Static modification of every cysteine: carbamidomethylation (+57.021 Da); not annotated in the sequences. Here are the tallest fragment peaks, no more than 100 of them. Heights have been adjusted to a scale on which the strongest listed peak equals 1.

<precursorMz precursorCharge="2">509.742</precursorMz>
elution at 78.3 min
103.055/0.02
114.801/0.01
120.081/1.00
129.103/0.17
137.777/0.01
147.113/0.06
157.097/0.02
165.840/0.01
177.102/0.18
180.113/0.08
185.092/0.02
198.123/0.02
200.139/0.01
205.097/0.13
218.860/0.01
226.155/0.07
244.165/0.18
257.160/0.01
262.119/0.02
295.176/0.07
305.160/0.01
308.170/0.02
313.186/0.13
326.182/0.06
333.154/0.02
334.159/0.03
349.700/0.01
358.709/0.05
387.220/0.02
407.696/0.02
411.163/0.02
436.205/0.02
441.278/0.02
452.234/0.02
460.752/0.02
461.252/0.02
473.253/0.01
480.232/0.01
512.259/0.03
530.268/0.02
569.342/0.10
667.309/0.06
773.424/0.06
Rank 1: FGFGAKS(ph)PK 99%
Cleavages seen: 6 of 8
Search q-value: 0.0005
Explained peaks: {"imm. F": 120.081, "y(1)-H2O": 129.103, "y(1)": 147.113, "a(2)": 177.102, "int. AK": 200.139, "b(2)": 205.097, "y(2)-H2O": 226.155, "y(2)": 244.165, "int. GAK": 257.160, "int. GFG": 262.119, "y(3)-H3PO4": 313.186, "int. GFGA": 333.154, "y(6)^2+": 334.159, "y(7)-H3PO4^2+": 358.709, "y(8)-H3PO4^2+": 387.220, "y(7)^2+": 407.696, "y(3)": 411.163, "y(8)^2+": 436.205, "y(4)-H3PO4": 441.278, "p-H3PO4^2+": 460.752, "p-H3PO4^2+ isotope": 461.252, "y(6)-H3PO4": 569.342, "y(6)": 667.309, "y(8)-H3PO4": 773.424}

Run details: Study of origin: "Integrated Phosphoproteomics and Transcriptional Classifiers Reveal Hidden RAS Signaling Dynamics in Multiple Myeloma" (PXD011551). Species sampled: Homo sapiens. Sample details: health: multiple myeloma; strain: AMO-1; extract: phosphopeptide enrichment (Fe3+-IMAC). Proteins were subjected to digestion with trypsin. For these measurements the instrument was Q Exactive Plus and fragmentation was done by HCD.